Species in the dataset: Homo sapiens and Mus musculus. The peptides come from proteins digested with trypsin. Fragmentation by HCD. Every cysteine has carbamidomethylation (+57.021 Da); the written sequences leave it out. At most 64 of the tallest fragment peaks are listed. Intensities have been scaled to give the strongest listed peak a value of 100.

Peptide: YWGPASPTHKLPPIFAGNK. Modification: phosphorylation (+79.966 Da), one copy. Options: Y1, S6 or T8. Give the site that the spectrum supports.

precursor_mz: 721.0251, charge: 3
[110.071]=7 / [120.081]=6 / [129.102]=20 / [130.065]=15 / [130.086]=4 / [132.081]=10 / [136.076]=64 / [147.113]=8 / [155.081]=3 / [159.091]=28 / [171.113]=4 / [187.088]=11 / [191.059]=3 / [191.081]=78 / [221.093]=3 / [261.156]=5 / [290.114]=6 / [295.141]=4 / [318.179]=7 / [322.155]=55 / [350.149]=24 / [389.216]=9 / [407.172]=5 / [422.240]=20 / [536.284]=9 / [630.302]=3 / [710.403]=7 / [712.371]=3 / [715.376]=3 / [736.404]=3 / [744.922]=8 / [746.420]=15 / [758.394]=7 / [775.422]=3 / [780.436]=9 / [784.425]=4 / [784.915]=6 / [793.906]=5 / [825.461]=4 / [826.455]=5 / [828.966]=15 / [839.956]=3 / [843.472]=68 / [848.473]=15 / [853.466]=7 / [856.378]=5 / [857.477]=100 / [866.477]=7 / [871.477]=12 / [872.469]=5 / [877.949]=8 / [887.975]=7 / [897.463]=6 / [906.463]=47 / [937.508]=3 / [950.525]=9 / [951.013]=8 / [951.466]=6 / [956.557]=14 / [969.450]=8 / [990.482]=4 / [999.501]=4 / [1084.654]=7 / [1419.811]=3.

Agreement with y13^2+ at 710.403 and y13 at 1419.811 is found for S6 but not for T8. The evidence from b2 at 350.149, y16^2+ at 877.949 and y17^2+ at 906.463 fits S6 and not Y1. Site: S6. Peptide: YWGPAS(ph)PTHKLPPIFAGNK.

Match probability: 99%
Peak labels: 110.071 (immonium H), 120.081 (immonium F), 129.102 (y1-H2O), 130.086 (y1-NH3), 136.076 (immonium Y), 147.113 (y1), 155.081 (int GP), 159.091 (immonium W), 261.156 (y2), 318.179 (y3), 322.155 (a2), 350.149 (b2), 389.216 (y4), 407.172 (b3), 422.240 (y8^2+), 536.284 (y5), 710.403 (y13^2+), 744.922 (y14-H3PO4^2+), 746.420 (y7), 780.436 (y15-H3PO4^2+), 793.906 (y14^2+), 826.455 (y8-NH3), 828.966 (y16-H3PO4^2+), 843.472 (y8), 857.477 (y17-H3PO4^2+), 877.949 (y16^2+), 897.463 (y17-H2O^2+), 906.463 (y17^2+), 950.525 (y18-H3PO4^2+), 956.557 (y9), 999.501 (y18^2+), 1084.654 (y10), 1419.811 (y13)